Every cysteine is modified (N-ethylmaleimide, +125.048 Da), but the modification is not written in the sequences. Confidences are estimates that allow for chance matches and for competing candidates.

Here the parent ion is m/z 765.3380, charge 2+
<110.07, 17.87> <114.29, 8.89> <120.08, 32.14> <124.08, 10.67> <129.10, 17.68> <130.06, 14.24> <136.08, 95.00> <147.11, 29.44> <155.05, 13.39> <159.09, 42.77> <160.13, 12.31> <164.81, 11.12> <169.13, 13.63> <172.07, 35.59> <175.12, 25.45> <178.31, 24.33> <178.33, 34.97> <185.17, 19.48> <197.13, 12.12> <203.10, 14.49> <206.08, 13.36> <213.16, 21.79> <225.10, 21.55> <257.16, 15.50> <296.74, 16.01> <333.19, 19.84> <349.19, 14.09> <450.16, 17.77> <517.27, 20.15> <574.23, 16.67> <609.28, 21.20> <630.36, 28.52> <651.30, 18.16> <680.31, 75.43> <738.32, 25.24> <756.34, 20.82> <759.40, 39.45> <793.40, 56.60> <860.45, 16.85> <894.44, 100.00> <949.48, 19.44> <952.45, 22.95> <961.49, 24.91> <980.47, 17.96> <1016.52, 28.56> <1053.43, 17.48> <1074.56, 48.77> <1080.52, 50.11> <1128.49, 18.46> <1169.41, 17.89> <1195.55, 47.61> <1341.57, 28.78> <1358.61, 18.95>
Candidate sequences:
  GNYDWTIAM[Oxidation]EWK (99%)
Modifications: oxidation on M9
Chemical formula: C70H96N16O21S
Calculated monoisotopic mass: 1528.6657 Da
Error: -2.8 ppm
Matched intensity: 50%
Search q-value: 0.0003
Precursor neutral mass: 1528.661 Da
Order not shown by the fragments: G1-N2, M9-E10
Ion assignments:
* 129.10 = y1-H2O
* 136.08 = immonium Y
* 147.11 = y1
* 155.05 = b2-NH3
* 159.09 = immonium W
* 172.07 = b2
* 333.19 = y2
* 450.16 = b4
* 609.28 = y4
* 680.31 = y5
* 756.34 = p-H2O^2+
* 793.40 = y6
* 894.44 = y7
* 1016.52 = y8-CH4SO
* 1080.52 = y8
* 1195.55 = y9
* 1341.57 = y10-NH3
* 1358.61 = y10

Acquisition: The study covers Yarrowia lipolytica and Rhodotorula toruloides. Experimental condition: strain: IFO0880; material: cells; method: label-free data-dependent acquisition, Orbitrap Fusion Lumos. Digestion was done with trypsin. Fragmentation | HCD.